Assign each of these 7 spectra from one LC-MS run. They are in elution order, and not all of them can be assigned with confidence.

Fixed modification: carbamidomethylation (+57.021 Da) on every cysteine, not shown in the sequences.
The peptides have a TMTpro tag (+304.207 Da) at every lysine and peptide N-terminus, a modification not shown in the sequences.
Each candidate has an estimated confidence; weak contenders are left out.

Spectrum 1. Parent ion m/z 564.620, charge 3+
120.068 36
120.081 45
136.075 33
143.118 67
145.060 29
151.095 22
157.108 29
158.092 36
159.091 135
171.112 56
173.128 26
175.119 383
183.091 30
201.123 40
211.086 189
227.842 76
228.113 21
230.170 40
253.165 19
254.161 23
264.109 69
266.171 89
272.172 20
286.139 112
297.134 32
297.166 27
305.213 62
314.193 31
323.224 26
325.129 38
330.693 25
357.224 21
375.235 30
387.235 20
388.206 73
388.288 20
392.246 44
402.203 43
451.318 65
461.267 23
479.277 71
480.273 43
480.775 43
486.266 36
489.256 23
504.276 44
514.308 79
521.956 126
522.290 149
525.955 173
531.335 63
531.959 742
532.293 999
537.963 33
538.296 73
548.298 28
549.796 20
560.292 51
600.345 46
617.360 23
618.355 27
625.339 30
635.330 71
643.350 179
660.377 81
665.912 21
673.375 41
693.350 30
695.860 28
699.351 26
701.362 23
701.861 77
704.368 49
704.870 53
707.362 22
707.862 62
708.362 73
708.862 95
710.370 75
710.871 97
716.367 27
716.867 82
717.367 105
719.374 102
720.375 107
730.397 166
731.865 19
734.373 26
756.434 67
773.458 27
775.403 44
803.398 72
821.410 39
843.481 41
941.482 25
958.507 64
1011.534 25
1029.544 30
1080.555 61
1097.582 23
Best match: SSS[+79.9663]SWIESLRR (prob. 0.85); or SSSS[+79.9663]WIESLRR (prob. 0.10)
Positional isomers that this scan does not fully resolve.
Formula: C63[13C]7H116N19[15N]2O25P
Intensity explained: 47%
Peaks accounted for for the leading candidate: [(532.293, "p-H3PO4+++ 13C"), (531.959, "p-H3PO4+++"), (175.119, "y1"), (643.350, "y5-NH3"), (159.091, "imm(W)"), (266.171, "y4++"), (660.377, "y5"), (514.308, "y4-NH3"), (479.277, "b2"), (635.330, "b4-H3PO4"), (756.434, "y6-NH3"), (531.335, "y4"), (305.213, "tag ion"), (392.246, "b1"), (480.775, "y7++ 13C"), (480.273, "y7++"), (821.410, "b5-H3PO4"), (486.266, "internal ESLR"), (158.092, "y1-NH3"), (314.193, "y2-NH3"), (1029.544, "y8-NH3"), (157.108, "y1-H2O"), (548.298, "b3-H3PO4"), (773.458, "y6"), (330.693, "y5++"), (461.267, "b2-H2O"), (357.224, "internal SLR"), (387.235, "y6++")]

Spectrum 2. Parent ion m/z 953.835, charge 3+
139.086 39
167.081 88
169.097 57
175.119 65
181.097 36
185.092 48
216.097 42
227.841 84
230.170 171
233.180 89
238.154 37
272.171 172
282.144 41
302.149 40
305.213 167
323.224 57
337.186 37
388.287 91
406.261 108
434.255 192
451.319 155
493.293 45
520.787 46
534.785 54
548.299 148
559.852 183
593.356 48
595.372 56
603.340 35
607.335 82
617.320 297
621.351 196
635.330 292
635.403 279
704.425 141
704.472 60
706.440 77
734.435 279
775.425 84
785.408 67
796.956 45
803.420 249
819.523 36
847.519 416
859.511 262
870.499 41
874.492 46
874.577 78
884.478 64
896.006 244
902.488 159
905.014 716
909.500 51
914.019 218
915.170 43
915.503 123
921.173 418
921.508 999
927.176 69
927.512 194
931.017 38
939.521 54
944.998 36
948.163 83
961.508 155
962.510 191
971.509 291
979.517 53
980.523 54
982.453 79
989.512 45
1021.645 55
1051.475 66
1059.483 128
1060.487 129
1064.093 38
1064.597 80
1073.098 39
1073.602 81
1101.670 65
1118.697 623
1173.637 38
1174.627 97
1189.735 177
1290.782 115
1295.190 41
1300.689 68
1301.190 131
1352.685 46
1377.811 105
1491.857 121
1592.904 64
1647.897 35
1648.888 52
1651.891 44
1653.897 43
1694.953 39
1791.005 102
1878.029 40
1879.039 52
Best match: ENSPAVS[+79.9663]PTTNSTAPFGLKPR (prob. 0.80); or ENS[+79.9663]PAVSPTTNSTAPFGLKPR (prob. 0.15)
Positional isomers that this scan does not fully resolve.
Peaks accounted for for the leading candidate: [(921.508, "p-H3PO4+++ 13C"), (1118.697, "y7"), (921.173, "p-H3PO4+++"), (617.320, "b3-H2O"), (635.330, "b3"), (971.509, "b7-H3PO4"), (803.420, "b5"), (896.006, "y14++"), (434.255, "b1"), (559.852, "y7++"), (1189.735, "y8"), (272.171, "y2"), (305.213, "tag ion"), (902.488, "b6"), (548.299, "b2"), (1491.857, "y11"), (1290.782, "y9"), (406.261, "a1"), (1377.811, "y10"), (1791.005, "y14"), (775.425, "a5"), (948.163, "p-NH3+++"), (607.335, "a3"), (1064.597, "y18-H3PO4++ 13C"), (874.577, "y5"), (785.408, "b5-H2O"), (1051.475, "b7-H2O"), (175.119, "y1"), (1101.670, "y7-NH3"), (1592.904, "y12"), (884.478, "b6-H2O"), (704.472, "y3"), (595.372, "y8++"), (1021.645, "y6"), (874.492, "a6"), (796.956, "y12++"), (302.149, "internal PFG"), (1064.093, "y18-H3PO4++")]

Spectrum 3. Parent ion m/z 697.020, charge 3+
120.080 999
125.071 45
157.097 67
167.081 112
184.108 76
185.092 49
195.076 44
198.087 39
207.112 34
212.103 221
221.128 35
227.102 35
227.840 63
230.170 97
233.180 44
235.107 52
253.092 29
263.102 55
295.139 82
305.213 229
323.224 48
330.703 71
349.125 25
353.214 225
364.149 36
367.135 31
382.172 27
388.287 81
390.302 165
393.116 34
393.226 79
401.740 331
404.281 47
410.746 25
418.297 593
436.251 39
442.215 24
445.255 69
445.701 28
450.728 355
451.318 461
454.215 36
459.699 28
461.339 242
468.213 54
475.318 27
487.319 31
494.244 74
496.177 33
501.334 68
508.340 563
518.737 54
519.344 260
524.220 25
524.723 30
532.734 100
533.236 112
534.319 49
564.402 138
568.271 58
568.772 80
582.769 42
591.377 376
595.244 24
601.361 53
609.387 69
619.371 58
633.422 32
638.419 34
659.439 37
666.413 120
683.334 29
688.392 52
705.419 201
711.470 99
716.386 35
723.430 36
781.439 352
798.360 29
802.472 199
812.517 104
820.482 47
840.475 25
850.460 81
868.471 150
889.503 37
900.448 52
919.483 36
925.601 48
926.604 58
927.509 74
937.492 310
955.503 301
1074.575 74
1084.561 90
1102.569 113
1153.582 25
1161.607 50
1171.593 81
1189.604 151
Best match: LTFDSSFSPNT[+79.9663]GK (prob. 0.99)
Formula: C78[13C]14H144N17[15N]4O31P
Intensity explained: 73%
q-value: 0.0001
Peaks accounted for: [(120.080, "imm(F)"), (418.297, "b1"), (508.340, "y2"), (451.318, "y1"), (591.377, "y3-H3PO4"), (450.728, "y5++"), (781.439, "b4"), (401.740, "y5-H3PO4++"), (937.492, "b6-H2O"), (955.503, "b6"), (519.344, "b2"), (305.213, "tag ion"), (353.214, "y4-H3PO4++"), (212.103, "internal PN"), (705.419, "y4-H3PO4"), (802.472, "y5-H3PO4"), (390.302, "a1"), (1189.604, "b8"), (868.471, "b5"), (666.413, "b3"), (1102.569, "b7"), (167.081, "internal SP-H2O"), (1084.561, "b7-H2O"), (850.460, "b5-H2O"), (1171.593, "b8-H2O"), (184.108, "internal PN-CO"), (1074.575, "a7"), (927.509, "a6"), (494.244, "y6++"), (445.255, "y6-H3PO4++"), (501.334, "b2-H2O"), (157.097, "internal SP-CO"), (263.102, "internal FD"), (235.107, "internal SF"), (900.448, "y5"), (1161.607, "a8"), (185.092, "internal SP"), (889.503, "y6-H3PO4"), (364.149, "internal TFD"), (638.419, "a3"), (207.112, "internal SF-CO"), (393.116, "internal PNT[+79.9663]"), (840.475, "a5"), (442.215, "y5-NH3++")]

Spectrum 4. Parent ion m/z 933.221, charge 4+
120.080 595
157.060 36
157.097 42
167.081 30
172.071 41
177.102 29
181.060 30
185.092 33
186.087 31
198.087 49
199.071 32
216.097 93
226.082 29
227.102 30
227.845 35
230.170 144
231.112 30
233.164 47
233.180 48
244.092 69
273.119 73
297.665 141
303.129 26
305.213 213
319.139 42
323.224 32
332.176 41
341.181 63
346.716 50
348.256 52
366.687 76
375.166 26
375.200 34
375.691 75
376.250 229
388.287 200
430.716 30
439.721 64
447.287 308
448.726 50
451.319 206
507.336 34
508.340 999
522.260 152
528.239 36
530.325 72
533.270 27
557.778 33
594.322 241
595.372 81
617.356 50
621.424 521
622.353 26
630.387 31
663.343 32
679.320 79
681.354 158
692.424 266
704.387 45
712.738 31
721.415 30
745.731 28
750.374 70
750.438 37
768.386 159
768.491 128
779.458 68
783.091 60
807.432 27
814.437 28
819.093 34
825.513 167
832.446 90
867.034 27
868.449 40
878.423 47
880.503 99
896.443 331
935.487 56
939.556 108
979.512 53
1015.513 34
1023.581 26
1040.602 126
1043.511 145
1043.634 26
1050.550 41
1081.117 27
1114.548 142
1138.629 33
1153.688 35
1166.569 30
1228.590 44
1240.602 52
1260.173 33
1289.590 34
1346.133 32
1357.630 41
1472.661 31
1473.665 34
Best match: AAM[+15.9949]SSQFANEDTES[+79.9663]QKFLTNGFLGK (prob. 0.55); or AAM[+15.9949]SSQFANEDT[+79.9663]ESQKFLTNGFLGK (prob. 0.45)
Positional isomers that this scan does not fully resolve.
Peaks accounted for for the leading candidate: [(508.340, "y2"), (120.080, "imm(F)"), (621.424, "y3"), (896.443, "b6"), (447.287, "b2"), (594.322, "b3"), (376.250, "b1"), (305.213, "tag ion"), (451.319, "y1"), (825.513, "y5"), (768.386, "b5"), (681.354, "b4"), (1043.511, "b7"), (1114.548, "b8"), (768.491, "y4"), (1040.602, "y7"), (939.556, "y6"), (216.097, "internal SQ"), (832.446, "b6-CH4SO"), (273.119, "internal TNG"), (530.325, "b3-CH4SO"), (750.374, "b5-H2O"), (244.092, "internal NE"), (979.512, "b7-CH4SO"), (348.256, "a1"), (617.356, "b4-CH4SO"), (198.087, "internal SQ-H2O"), (704.387, "b5-CH4SO"), (1228.590, "b9"), (319.139, "internal NGF"), (172.071, "internal NG"), (1050.550, "b8-CH4SO"), (1357.630, "b10"), (868.449, "a6"), (1153.688, "y8"), (1015.513, "a7"), (375.200, "internal GFLG"), (1473.665, "b11 13C"), (663.343, "b4-H2O"), (186.087, "internal AN"), (1472.661, "b11"), (1166.569, "b16-H3PO4++"), (226.082, "internal NE-H2O"), (867.034, "y10++"), (1023.581, "y7-NH3"), (303.129, "internal SSQ")]

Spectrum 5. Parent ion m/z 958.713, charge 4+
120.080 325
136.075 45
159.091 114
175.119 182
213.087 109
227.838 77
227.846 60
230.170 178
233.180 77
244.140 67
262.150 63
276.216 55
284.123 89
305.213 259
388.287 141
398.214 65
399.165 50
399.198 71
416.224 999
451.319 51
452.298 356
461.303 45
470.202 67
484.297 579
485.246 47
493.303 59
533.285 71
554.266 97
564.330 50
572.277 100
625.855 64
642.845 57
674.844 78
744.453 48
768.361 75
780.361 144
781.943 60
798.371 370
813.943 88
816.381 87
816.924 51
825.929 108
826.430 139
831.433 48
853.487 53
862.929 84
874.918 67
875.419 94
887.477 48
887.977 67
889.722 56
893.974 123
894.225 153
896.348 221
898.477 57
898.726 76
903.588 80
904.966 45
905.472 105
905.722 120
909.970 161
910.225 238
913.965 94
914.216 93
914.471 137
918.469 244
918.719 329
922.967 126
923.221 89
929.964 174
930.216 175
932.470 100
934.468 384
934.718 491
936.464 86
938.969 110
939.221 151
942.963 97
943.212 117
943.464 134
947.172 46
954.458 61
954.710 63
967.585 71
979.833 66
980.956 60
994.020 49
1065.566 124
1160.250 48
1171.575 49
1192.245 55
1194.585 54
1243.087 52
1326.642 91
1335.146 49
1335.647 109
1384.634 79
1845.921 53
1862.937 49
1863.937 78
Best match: M[+15.9949]KT[+79.9663]PADTGFAFPDWAYKPESS[+79.9663]PGSR (prob. 0.85)
Formula: C148[13C]21H256N34[15N]6O54P2S
Intensity explained: 44%
Peaks accounted for: [(416.224, "y4"), (484.297, "b3-H3PO4++"), (798.371, "y8-H3PO4"), (120.080, "imm(F)"), (305.213, "tag ion"), (896.348, "y8"), (175.119, "y1"), (826.430, "y12-H3PO4++ 13C"), (1065.566, "b3"), (159.091, "imm(W)"), (1335.647, "y22-H3PO4++ 13C"), (825.929, "y12-H3PO4++"), (572.277, "y6-H3PO4"), (875.419, "y12++ 13C"), (284.123, "internal PAD"), (813.943, "b10-H3PO4++"), (936.464, "b11++"), (862.929, "b10++"), (1863.937, "y14-H3PO4 13C"), (674.844, "b6++"), (533.285, "b3++"), (967.585, "b3-H3PO4"), (399.198, "y4-NH3"), (874.918, "y12++"), (244.140, "y2-H2O"), (887.977, "b11-H3PO4++ 13C"), (470.202, "internal PDWA"), (398.214, "y4-H2O"), (625.855, "b6-H3PO4++"), (262.150, "y2"), (954.710, "p-NH3++++ 13C"), (954.458, "p-NH3++++"), (980.956, "y14++"), (853.487, "internal WAYK"), (399.165, "internal PDW"), (1862.937, "y14-H3PO4"), (1335.146, "y22-H3PO4++"), (887.477, "b11-H3PO4++"), (485.246, "y5-H3PO4"), (136.075, "imm(Y)")]

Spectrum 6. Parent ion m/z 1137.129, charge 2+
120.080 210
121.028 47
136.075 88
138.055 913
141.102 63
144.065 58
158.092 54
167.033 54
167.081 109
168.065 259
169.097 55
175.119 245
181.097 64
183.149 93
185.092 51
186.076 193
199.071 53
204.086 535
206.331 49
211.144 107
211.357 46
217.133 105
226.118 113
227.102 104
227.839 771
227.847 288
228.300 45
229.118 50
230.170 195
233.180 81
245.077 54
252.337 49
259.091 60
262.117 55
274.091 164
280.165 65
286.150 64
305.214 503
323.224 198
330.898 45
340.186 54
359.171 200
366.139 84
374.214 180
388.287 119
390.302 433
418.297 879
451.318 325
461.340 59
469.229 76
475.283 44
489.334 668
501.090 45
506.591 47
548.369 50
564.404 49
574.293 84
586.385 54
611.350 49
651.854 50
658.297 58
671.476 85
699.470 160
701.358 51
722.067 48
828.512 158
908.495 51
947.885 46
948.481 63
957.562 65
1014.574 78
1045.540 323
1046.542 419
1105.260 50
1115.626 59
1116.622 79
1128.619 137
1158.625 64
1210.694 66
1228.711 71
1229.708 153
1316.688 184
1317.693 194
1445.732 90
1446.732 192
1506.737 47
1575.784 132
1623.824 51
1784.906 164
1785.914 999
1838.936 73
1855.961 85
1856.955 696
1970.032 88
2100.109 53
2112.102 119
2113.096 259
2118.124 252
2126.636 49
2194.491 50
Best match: IAPLEEGTLPFNLAEAQR (prob. 0.99)
Formula: C96[13C]7H166N24[15N]2O31
Intensity explained: 40%
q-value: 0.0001
Peaks accounted for: [(418.297, "b1"), (489.334, "b2"), (305.214, "tag ion"), (390.302, "a1"), (1046.542, "y9 13C"), (1045.540, "y9"), (175.119, "y1"), (120.080, "imm(F)"), (359.171, "internal PFN"), (1317.693, "y12 13C"), (1316.688, "y12"), (374.214, "y3"), (1784.906, "y16"), (699.470, "b4"), (828.512, "b5"), (1128.619, "p-NH3++"), (1445.732, "y13"), (1855.961, "y17"), (671.476, "a4"), (574.293, "y5"), (1116.622, "b8 13C"), (1014.574, "b7"), (469.229, "internal PLEE"), (1838.936, "y17-NH3"), (1228.711, "b9"), (1210.694, "b9-H2O"), (957.562, "b6"), (286.150, "y2-NH3"), (1158.625, "y10"), (948.481, "y8"), (461.340, "a2"), (1115.626, "b8"), (158.092, "y1-NH3"), (340.186, "internal PLE"), (586.385, "b3")]

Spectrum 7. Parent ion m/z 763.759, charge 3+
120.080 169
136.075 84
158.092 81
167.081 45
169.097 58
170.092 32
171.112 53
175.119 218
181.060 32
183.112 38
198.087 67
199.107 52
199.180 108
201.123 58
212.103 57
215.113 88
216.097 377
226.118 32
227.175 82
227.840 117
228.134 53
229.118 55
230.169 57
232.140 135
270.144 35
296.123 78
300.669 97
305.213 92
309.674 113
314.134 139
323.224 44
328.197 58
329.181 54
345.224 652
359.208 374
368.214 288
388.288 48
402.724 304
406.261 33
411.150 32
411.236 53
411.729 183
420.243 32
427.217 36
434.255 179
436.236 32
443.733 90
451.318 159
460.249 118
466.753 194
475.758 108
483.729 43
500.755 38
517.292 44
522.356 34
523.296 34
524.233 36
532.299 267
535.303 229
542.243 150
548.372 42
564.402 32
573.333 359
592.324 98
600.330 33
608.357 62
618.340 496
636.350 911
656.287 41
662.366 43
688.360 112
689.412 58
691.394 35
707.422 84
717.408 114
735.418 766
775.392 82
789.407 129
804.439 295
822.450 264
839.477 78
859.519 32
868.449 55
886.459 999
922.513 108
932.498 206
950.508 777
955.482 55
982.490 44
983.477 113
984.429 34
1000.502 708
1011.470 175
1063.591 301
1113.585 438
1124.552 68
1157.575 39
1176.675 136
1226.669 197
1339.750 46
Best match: ETTVSQLLINPTDLDIGR (prob. 0.99)
Formula: C93[13C]7H170N24[15N]2O34
Intensity explained: 73%
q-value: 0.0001
Peaks accounted for: [(886.459, "y8"), (636.350, "b3"), (950.508, "b6"), (735.418, "b4"), (1000.502, "y9"), (345.224, "y3"), (618.340, "b3-H2O"), (1113.585, "y10"), (216.097, "internal SQ"), (573.333, "y5"), (1063.591, "b7"), (804.439, "b5-H2O"), (822.450, "b5"), (535.303, "b2"), (175.119, "y1"), (932.498, "b6-H2O"), (1226.669, "y11"), (434.255, "b1"), (542.243, "internal PTDLD"), (314.134, "internal PTD"), (1176.675, "b8"), (232.140, "y2"), (789.407, "y7"), (460.249, "y4"), (717.408, "b4-H2O"), (983.477, "y9-NH3"), (688.360, "y6"), (922.513, "a6"), (199.180, "internal LL-CO"), (305.213, "tag ion"), (443.733, "y8++"), (215.113, "y2-NH3"), (707.422, "a4"), (227.175, "internal LL"), (158.092, "y1-NH3"), (296.123, "internal PTD-H2O"), (198.087, "internal SQ-H2O"), (608.357, "a3"), (328.197, "y3-NH3"), (201.123, "internal TV"), (212.103, "internal NP"), (229.118, "internal DL"), (868.449, "y8-H2O"), (329.181, "internal SQL"), (228.134, "internal IN"), (171.112, "internal IG"), (199.107, "internal PT"), (1339.750, "y12"), (517.292, "b2-H2O"), (982.490, "y9-H2O"), (183.112, "internal TV-H2O"), (500.755, "y9++"), (427.217, "internal PTDL"), (406.261, "a1")]
Likely also present: AIAELGIYPAVDPLDSTSR (3+, m/z 764.75): b4 689.412, y7 775.392, b6 859.519, y11 1157.575

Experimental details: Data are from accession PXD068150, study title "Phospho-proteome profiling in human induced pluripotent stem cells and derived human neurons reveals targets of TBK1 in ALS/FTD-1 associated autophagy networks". Sampled organism(s): Homo sapiens. Sample details: method: TMTpro 18-plex, Orbitrap HCD MS2. Proteolytic enzyme: trypsin. The technique used to fragment the peptides was HCD.